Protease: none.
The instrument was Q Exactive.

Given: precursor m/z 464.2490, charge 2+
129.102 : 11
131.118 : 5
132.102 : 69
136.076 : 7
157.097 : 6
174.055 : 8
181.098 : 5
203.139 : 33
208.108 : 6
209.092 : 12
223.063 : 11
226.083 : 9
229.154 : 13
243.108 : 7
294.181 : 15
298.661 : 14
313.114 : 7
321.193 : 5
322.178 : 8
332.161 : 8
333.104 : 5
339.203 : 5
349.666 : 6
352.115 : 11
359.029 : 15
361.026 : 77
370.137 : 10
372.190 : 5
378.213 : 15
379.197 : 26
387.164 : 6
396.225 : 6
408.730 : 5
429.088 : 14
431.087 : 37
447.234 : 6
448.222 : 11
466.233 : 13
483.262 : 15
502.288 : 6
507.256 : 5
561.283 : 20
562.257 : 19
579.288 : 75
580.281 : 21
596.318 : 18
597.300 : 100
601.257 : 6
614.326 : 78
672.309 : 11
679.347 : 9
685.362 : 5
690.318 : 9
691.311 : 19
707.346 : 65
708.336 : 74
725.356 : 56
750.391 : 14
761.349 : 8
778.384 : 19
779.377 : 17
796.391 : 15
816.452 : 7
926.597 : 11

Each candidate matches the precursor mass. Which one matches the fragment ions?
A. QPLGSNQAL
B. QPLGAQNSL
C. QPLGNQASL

Option A. Matched b and y fragment ions: 8 for A, 4 for B and 4 for C.

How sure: 0.99
Annotation:
597.300: b6
579.288: b6-H2O
708.336: b7-NH3
132.102: y1
707.346: b7-H2O
725.356: b7
203.139: y2
379.197: b4-NH3
580.281: b6-NH3
778.384: b8-H2O
779.377: b8-NH3
378.213: b4-H2O
796.391: b8
483.262: b5
466.233: b5-NH3
209.092: b2-NH3
322.178: b3-NH3
243.108: internal-NQ
396.225: b4
208.108: b2-H2O
387.164: internal-GSNQ
372.190: internal-LGSN
339.203: b3
321.193: b3-H2O